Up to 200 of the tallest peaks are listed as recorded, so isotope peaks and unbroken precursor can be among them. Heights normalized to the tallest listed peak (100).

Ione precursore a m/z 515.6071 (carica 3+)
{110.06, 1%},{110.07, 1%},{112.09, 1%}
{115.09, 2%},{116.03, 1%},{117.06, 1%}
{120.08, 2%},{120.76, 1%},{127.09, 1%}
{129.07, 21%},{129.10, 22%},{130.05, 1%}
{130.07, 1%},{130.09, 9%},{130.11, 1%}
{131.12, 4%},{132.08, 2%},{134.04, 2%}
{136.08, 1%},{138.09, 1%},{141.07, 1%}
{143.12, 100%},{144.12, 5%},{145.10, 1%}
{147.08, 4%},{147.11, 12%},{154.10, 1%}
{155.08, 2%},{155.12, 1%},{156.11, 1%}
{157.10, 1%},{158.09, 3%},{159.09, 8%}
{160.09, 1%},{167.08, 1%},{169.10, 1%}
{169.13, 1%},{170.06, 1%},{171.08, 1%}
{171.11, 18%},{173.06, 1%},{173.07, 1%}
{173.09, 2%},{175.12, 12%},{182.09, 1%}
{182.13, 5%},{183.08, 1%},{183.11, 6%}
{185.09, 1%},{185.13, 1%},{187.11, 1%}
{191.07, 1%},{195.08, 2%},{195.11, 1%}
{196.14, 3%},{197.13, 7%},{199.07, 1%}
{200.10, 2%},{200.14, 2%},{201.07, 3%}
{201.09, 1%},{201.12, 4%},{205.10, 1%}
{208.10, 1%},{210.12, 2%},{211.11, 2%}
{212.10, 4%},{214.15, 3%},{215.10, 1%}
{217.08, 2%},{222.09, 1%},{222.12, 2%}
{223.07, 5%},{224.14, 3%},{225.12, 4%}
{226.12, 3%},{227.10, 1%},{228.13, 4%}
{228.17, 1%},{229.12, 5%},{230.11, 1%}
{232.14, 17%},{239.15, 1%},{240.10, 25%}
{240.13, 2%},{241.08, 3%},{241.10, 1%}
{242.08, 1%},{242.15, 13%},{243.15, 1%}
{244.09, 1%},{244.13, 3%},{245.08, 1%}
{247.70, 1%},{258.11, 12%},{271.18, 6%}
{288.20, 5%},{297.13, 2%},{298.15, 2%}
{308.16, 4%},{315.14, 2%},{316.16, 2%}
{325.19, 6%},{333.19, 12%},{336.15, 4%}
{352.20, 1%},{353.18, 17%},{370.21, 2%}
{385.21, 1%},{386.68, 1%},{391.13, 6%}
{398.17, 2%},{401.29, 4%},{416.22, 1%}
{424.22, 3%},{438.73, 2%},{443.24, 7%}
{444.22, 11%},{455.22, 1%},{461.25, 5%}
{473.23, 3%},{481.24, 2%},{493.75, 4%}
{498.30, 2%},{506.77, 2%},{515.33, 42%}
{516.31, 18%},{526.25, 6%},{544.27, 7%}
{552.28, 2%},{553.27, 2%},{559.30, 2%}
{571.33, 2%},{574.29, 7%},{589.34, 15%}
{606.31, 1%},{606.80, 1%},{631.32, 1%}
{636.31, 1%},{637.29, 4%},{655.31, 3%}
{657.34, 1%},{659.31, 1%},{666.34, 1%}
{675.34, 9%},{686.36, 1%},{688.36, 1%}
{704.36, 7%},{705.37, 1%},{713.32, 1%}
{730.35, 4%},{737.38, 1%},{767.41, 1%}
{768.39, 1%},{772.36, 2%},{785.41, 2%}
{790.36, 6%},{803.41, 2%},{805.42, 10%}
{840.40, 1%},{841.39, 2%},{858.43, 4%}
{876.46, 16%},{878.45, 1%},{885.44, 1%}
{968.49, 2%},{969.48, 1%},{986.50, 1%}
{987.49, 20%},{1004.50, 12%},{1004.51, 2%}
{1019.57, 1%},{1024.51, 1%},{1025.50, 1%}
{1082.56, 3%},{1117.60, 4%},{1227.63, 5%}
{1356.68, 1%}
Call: AVEQLQATDKQWK
Confidence: 99%
Calculated monoisotopic mass: 1543.7995 Da
Mass error: +0.0 ppm
Explained intensity: 48%
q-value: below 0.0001
Source protein: Polyhydroxyalkanoic acid inclusion protein PhaP (phaP, A0A0B6AN77)
Residues: 49-61
Interpreted peaks:
147.11 → y1
333.19 → y2
461.25 → y3
589.34 → y4
805.42 → y6
876.46 → y7
438.73 → y7^2
1004.51 → y8
1117.60 → y9
559.30 → y9^2
171.11 → b2
129.10 → y1-H2O
130.09 → y1-NH3
316.16 → y2-NH3
443.24 → y3-H2O
444.22 → y3-NH3
571.33 → y4-H2O
686.36 → y5-H2O
986.50 → y8-H2O
987.49 → y8-NH3
493.75 → y8-H2O^2
143.12 → a2
145.10 → internal-AT-CO
155.08 → internal-AT-H2O
173.09 → internal-AT
199.07 → internal-TD-H2O
200.10 → internal-QA
201.12 → internal-VE-CO
211.11 → internal-VE-H2O
214.15 → internal-QL-CO
217.08 → internal-TD
229.12 → internal-VE
230.11 → internal-EQ-CO
240.10 → internal-EQ-H2O
242.15 → internal-QL
244.13 → internal-DK
258.11 → internal-EQ
315.14 → internal-QW
370.21 → internal-QLQ
416.22 → internal-ATDK
473.23 → internal-TDKQ
159.09 → W immonium
144.12 → a2 M+1
160.09 → W immonium M+1
241.10 → internal-EQ-H2O M+1
243.15 → internal-QL M+1

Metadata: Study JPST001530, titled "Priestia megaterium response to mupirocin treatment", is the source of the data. Biological source: Priestia megaterium NBRC 15308 = ATCC 14581. The study examines the expression of two isoleucyl-tRNA synthetase genes (ileS1, constitutive; ileS2, stress-induced and conferring mupirocin resistance) in Priestia megaterium. Cells were grown under control conditions and with mupirocin, and their proteomes were analysed. Recorded for this sample: strain: NBRC 15308 (ATCC 14581). enzyme=trypsin. Source instrument: Q Exactive.